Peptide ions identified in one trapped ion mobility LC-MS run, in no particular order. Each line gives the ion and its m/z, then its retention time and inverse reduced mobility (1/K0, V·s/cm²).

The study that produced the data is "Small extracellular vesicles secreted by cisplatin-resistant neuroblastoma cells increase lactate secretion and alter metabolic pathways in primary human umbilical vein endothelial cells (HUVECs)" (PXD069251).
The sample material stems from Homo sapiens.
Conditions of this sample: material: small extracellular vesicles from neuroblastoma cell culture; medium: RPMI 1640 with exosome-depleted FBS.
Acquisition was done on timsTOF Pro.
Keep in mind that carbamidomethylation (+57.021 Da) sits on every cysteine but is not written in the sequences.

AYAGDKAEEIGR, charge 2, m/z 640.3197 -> 1/K0 0.930, RT 11.2 min
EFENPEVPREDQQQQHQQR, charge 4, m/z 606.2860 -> 1/K0 0.842, RT 14.0 min
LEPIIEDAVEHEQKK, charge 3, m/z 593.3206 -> 1/K0 0.850, RT 25.6 min
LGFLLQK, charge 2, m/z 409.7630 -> 1/K0 0.761, RT 32.2 min
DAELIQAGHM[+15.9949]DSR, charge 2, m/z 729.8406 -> 1/K0 1.020, RT 14.2 min
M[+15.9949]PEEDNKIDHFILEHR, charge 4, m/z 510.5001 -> 1/K0 0.745, RT 23.4 min
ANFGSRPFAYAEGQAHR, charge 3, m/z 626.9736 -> 1/K0 0.899, RT 19.8 min
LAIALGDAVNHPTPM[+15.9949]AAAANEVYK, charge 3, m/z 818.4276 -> 1/K0 0.962, RT 33.2 min
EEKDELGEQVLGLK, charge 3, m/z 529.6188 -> 1/K0 0.854, RT 30.3 min
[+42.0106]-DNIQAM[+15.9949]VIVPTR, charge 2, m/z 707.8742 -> 1/K0 0.955, RT 33.2 min
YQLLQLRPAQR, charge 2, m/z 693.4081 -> 1/K0 0.978, RT 26.1 min
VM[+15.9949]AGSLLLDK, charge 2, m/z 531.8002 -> 1/K0 0.859, RT 26.5 min
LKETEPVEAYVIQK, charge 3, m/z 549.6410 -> 1/K0 0.763, RT 25.1 min
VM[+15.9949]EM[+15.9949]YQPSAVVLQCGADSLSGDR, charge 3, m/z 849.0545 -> 1/K0 1.083, RT 36.0 min
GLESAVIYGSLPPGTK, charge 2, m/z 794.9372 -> 1/K0 1.095, RT 35.7 min
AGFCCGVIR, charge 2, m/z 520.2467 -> 1/K0 0.810, RT 21.6 min
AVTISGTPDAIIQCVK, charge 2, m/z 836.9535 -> 1/K0 1.062, RT 37.4 min
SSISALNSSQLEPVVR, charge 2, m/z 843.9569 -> 1/K0 1.055, RT 33.1 min
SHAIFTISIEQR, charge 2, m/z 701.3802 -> 1/K0 0.994, RT 31.5 min
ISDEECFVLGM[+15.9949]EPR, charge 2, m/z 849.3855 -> 1/K0 1.042, RT 32.1 min
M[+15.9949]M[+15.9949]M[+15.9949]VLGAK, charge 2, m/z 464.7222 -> 1/K0 0.841, RT 10.9 min
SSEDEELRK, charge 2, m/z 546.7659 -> 1/K0 0.854, RT 9.0 min
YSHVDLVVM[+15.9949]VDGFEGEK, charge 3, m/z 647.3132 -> 1/K0 0.855, RT 35.0 min
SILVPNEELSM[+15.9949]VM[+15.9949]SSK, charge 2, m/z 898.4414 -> 1/K0 1.089, RT 33.8 min
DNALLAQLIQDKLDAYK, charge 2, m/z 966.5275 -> 1/K0 1.199, RT 48.5 min
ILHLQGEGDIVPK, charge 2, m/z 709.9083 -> 1/K0 1.030, RT 27.1 min
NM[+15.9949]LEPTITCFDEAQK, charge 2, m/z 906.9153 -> 1/K0 1.085, RT 31.8 min
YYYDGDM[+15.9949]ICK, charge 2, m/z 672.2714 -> 1/K0 0.941, RT 20.2 min
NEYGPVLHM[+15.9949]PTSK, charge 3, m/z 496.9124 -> 1/K0 0.797, RT 16.0 min
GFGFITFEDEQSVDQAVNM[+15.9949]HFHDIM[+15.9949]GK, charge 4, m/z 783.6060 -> 1/K0 0.958, RT 46.6 min
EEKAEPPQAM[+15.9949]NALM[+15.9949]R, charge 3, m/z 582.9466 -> 1/K0 0.785, RT 13.7 min
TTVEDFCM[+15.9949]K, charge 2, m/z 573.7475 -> 1/K0 0.868, RT 16.9 min
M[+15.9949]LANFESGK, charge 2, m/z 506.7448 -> 1/K0 0.806, RT 15.8 min
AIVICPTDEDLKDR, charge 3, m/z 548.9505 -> 1/K0 0.823, RT 24.9 min
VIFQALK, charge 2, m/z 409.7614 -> 1/K0 0.759, RT 27.0 min
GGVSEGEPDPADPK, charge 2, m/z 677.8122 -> 1/K0 0.932, RT 13.7 min
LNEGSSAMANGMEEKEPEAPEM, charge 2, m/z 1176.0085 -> 1/K0 1.239, RT 18.6 min
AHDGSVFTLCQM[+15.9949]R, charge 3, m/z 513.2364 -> 1/K0 0.754, RT 21.1 min
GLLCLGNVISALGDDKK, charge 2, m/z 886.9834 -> 1/K0 1.166, RT 47.4 min
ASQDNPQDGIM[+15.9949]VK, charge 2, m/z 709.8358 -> 1/K0 1.005, RT 15.4 min
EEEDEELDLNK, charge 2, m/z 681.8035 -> 1/K0 0.949, RT 20.3 min
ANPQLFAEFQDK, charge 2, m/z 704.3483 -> 1/K0 0.960, RT 34.4 min
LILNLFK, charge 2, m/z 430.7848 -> 1/K0 0.776, RT 37.8 min
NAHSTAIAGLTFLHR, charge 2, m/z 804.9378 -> 1/K0 1.140, RT 28.3 min
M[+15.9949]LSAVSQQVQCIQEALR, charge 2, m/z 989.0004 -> 1/K0 1.134, RT 41.6 min
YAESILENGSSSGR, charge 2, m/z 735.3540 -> 1/K0 0.988, RT 20.9 min
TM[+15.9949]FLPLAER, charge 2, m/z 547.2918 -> 1/K0 0.855, RT 31.6 min
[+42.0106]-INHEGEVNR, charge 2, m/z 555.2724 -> 1/K0 0.861, RT 10.2 min
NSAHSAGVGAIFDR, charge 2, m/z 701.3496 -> 1/K0 0.975, RT 22.0 min
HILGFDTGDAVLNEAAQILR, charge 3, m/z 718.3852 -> 1/K0 0.990, RT 55.2 min
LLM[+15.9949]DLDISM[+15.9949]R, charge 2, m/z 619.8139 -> 1/K0 0.914, RT 30.6 min
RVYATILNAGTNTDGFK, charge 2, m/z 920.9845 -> 1/K0 1.136, RT 28.8 min